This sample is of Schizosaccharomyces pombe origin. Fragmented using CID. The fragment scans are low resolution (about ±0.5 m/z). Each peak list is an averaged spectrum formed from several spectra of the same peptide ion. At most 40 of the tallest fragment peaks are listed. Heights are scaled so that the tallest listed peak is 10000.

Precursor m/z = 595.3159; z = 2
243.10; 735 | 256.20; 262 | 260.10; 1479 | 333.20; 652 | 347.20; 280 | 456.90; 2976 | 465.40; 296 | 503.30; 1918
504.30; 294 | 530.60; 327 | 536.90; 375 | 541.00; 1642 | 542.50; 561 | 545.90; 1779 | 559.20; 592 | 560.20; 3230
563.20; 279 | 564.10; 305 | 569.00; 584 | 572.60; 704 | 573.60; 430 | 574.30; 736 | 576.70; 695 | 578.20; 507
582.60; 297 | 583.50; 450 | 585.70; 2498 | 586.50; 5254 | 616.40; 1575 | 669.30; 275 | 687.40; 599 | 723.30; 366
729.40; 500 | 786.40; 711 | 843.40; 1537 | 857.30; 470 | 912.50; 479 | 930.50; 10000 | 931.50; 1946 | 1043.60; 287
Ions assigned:
mz,ion
243.10,b2-NH3
260.10,b2
333.20,y3
347.20,b3
456.90,y10-H2O++
503.30,y5
504.30,y5 iso1
545.90,y11++
574.30,b6
586.50,parent-H2O++
616.40,y6
669.30,b7-H2O
687.40,b7
729.40,y7
786.40,y8
843.40,y9
912.50,y10-H2O
930.50,y10
931.50,y10 iso1
1043.60,b11
Call: VC(cam)SGGILGLGEK
Estimated confidence: confident
Formula: C50H88N14O17S | Calculated monoisotopic mass: 1188.6173 Da | Bond coverage: 9 of 11 | Protein: Biotin synthase (bio2, O59778) | Position in protein: 205-216 | Organism: Schizosaccharomyces pombe | Order not fixed by the main ion series: G8-L9, G10-E11